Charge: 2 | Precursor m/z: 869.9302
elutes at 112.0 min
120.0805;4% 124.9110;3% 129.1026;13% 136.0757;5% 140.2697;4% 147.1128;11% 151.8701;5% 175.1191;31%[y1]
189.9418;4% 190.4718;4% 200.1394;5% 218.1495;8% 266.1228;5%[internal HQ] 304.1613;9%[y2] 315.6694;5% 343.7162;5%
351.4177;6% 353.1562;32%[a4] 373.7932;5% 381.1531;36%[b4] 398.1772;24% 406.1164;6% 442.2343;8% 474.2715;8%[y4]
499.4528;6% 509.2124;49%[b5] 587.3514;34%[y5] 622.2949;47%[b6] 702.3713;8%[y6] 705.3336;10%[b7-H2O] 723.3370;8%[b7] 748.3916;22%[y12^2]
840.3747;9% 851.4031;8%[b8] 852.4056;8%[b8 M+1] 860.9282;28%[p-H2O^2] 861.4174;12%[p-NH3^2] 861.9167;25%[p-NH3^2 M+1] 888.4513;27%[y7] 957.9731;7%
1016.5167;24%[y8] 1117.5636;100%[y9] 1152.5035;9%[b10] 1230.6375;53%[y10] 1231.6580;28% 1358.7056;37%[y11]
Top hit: GADHQITQWDLAVER
Confidence: 99%
Modifications: none; Chemical formula: C75H115N23O25; Calculated mass: 1737.8434 Da; Precursor mass error: +1.4 ppm; Backbone bonds with an ion: 11 of 14; Species: Homo sapiens; Measured neutral mass: 1737.846 Da; Order not fixed by the main ion series: G1-D3, A12-V13

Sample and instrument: Sample species: Homo sapiens. Recorded for this sample: material: peripheral blood mononuclear cell nuclear extract; treatment: none (nuclear proteome); extract: nuclear extract, FASP digest; method: label-free, SAX fractionation; fraction: SAX pH 5. Ions fragmented via HCD.